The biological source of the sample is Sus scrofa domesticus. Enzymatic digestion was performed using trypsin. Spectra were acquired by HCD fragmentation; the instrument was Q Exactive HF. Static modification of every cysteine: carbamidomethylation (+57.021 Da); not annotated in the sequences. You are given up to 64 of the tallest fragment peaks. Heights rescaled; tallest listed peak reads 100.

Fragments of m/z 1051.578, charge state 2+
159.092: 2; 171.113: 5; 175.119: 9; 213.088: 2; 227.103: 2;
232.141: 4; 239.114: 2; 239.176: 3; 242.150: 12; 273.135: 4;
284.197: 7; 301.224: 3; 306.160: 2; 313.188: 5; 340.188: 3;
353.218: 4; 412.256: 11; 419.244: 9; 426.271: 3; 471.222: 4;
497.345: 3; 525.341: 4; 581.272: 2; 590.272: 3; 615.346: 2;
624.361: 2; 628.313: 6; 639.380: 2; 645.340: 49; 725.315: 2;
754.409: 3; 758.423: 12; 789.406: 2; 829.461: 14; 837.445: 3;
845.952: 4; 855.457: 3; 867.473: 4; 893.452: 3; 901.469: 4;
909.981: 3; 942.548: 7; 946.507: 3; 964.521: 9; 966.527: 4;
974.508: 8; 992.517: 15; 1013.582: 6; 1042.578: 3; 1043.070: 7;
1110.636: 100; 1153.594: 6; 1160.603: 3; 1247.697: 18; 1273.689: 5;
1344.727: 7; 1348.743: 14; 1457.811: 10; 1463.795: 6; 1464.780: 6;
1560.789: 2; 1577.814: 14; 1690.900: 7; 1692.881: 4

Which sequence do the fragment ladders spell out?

At charge 2+, a precursor m/z of 1051.578 gives a neutral mass of 2101.141 Da.

y ions read from the C-terminal end; the starting point is water plus a proton (19.018):
y1 175.119: +156.101 = R
y2 306.160: +131.041 = M
y3 419.244: +113.084 = L/I
y5 645.340: +226.096 = possibly E + P (order not shown)
y6 758.423: +113.083 = L/I
y7 829.461: +71.038 = A
y8 942.548: +113.087 = L/I
y9 1013.582: +71.034 = A
y10 1110.636: +97.054 = P
y11 1247.697: +137.061 = H
y12 1348.743: +101.046 = T
y14 1577.814: +229.071 = possibly D + N (order not shown)
y15 1690.900: +113.086 = L/I
Beyond the last y ion, up to the whole peptide (MH+): 411.25 = a gap of unknown composition

b series, read from the N-terminus, starting from a proton (1.007):
b2 171.113: +170.106 = possibly A + V, or G + L/I (order not shown)
b3 284.197: +113.084 = L/I
b4 412.256: +128.059 = Q
b5 525.341: +113.085 = L/I
b6 639.380: +114.039 = N
b7 754.409: +115.029 = D
b8 855.457: +101.048 = T
b9 992.517: +137.060 = H
b11 1160.603: +168.086 = possibly A + P (order not shown)
b12 1273.689: +113.086 = L/I
b13 1344.727: +71.038 = A
b14 1457.811: +113.084 = L/I

Reading, N- to C-terminus: {170.106}LQLNDTHPALAL{226.096}LMR (unresolved stretches are given as masses). Any L could be I.

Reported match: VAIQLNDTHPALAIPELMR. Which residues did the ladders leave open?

170.106 = VA (calculated 170.106)
226.096 = PE (calculated 226.095)
The peptide's calculated mass is 2101.135 Da.

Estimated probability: 99%
Labelled peaks:
1110.636  y10+
645.340  y5+
1247.697  y11+
992.517  b9+
1348.743  y12+
1577.814  y14+
829.461  y7+
242.150  IQ internal
758.423  y6+
412.256  b4+
1457.811  b14+
175.119  y1+
419.244  y3+
964.521  b18++
974.508  b9-H2O+
1344.727  b13+
1690.900  y15+
284.197  b3+
1043.070  precursor-NH3++
942.548  y8+
628.313  y5-NH3+
1013.582  y9+
171.113  b2+
313.188  AIQ internal
1273.689  b12+
966.527  y17++
901.469  y16-NH3++
525.341  b5+
845.952  y15++
471.222  QLND internal
353.218  PALA internal
754.409  b7+
426.271  AIQL internal
1160.603  b11+
837.445  b8-H2O+
909.981  y16++
497.345  a5+
855.457  b8+
1042.578  precursor-H2O++
340.188  IPE internal
615.346  y11-H2O++
789.406  y14++
1560.789  y14-NH3+
239.114  TH internal
306.160  y2+
227.103  PE internal
639.380  b6+